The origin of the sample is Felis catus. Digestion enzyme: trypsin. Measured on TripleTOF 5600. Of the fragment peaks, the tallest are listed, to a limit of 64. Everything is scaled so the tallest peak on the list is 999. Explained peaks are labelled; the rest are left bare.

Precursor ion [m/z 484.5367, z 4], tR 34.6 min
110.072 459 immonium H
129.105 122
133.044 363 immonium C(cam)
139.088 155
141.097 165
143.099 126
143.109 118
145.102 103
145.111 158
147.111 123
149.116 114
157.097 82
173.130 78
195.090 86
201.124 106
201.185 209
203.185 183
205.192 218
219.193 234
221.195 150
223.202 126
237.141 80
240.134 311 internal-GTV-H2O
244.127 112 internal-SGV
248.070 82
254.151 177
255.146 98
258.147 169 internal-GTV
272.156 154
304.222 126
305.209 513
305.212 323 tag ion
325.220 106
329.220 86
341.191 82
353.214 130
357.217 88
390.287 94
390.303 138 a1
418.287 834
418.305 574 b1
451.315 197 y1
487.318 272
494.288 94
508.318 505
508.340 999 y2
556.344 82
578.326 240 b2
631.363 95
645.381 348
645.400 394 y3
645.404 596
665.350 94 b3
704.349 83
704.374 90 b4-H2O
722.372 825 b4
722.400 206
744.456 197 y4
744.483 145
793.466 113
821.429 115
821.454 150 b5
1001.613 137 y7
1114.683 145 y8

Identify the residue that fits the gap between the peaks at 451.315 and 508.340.
The residue mass of glycine (G) is 57.021, which matches the gap of 57.025.

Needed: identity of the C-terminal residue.
Lysine, symbol K.

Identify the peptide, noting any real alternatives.
1. [iTRAQ8plex]-LC[Carbamidomethyl]SGVLGTVVHGK[iTRAQ8plex] - 99%

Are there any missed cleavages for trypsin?
No missed sites.